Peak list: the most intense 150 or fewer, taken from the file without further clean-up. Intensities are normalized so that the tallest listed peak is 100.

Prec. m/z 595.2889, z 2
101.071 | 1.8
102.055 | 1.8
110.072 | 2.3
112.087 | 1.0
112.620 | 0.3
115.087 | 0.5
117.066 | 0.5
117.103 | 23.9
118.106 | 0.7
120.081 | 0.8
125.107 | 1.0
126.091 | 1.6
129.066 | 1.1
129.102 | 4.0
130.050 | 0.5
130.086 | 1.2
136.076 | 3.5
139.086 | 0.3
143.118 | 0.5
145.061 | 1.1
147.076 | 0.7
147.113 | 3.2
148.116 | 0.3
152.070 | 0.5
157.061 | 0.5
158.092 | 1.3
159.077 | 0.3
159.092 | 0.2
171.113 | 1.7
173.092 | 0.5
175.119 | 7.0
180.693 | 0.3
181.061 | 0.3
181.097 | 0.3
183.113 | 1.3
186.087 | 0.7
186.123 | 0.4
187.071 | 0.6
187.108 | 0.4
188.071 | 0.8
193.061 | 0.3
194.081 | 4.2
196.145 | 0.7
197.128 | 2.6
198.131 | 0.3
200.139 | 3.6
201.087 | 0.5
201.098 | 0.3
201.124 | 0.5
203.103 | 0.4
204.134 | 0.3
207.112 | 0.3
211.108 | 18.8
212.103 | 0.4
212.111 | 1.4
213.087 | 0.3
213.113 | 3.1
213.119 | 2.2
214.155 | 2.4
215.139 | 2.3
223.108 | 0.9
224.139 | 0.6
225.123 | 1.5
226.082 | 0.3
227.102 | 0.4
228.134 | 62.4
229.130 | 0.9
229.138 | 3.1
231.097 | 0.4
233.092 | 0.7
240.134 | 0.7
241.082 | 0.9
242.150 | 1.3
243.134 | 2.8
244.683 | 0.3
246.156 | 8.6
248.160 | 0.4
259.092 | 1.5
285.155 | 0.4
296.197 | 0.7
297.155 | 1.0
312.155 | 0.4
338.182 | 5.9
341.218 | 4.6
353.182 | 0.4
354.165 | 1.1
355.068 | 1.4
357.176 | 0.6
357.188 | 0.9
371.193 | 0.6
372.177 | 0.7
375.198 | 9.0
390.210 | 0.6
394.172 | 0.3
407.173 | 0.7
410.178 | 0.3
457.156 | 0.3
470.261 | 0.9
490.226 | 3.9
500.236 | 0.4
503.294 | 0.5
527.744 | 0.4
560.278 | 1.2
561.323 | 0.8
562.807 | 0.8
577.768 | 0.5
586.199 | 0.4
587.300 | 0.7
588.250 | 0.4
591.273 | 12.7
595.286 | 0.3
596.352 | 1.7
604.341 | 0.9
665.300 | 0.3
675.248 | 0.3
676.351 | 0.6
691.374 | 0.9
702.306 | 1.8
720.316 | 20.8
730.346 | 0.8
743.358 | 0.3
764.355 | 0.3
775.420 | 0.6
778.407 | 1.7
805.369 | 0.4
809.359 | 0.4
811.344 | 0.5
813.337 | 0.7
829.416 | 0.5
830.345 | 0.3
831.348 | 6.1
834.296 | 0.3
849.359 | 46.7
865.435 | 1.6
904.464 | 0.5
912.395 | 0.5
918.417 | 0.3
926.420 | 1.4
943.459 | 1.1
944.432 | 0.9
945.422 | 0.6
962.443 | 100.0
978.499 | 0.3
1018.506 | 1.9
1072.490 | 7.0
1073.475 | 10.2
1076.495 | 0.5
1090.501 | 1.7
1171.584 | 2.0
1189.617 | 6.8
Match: VQIEETDEAR
Probability correct: 99%
PTMs: none
Chemical formula: C48H80N14O21
Theoretical neutral mass: 1188.5622 Da
Matched intensity: 74%
Backbone bonds with an ion: 9 of 9
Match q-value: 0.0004
Observed mass: 1188.563 Da
Stretches of unproven order: none
Interpreted peaks: y1 175.12, y2 246.16, y3 375.20, y4 490.23, y5 591.27, y6 720.32, y7 849.36, y8 962.44, y9 1090.50, b2 228.13, b3 341.22, b4 470.26, y1-NH3 158.09, y2-NH3 229.13, y3-H2O 357.19, y6-H2O 702.31, y7-H2O 831.35, y8-NH3 945.42, y9-H2O 1072.49, y9-NH3 1073.48, b2-NH3 211.11, a2 200.14, precursor^2+ 595.29, internal EA-CO 173.09, internal EA 201.09, internal ET-CO 203.10, internal ET-H2O 213.09, internal QI-CO 214.16, internal IE-CO 215.14, internal IE-H2O 225.12, internal ET 231.10, internal EE-H2O 241.08, internal QI 242.15, internal IE 243.13, internal EE 259.09, internal QIE-H2O 353.18, internal IEE-H2O 354.17, internal QIE 371.19, internal IEE 372.18, internal QIEE 500.24, imm Q 101.07, imm E 102.06, imm R-NH3 112.09, b2-NH3 isotope 212.11, b2 isotope 229.14

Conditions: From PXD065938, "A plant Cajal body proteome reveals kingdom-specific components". The sample was taken from Nicotiana benthamiana. The sample: material: leaf; extract: streptavidin-enriched biotinylated proteins; treatment: biotin labelling; method: Q Exactive HF, top7; pooled peak list. The digestion used trypsin. Fragments with a clear isotope pattern were recalculated as singly charged ions.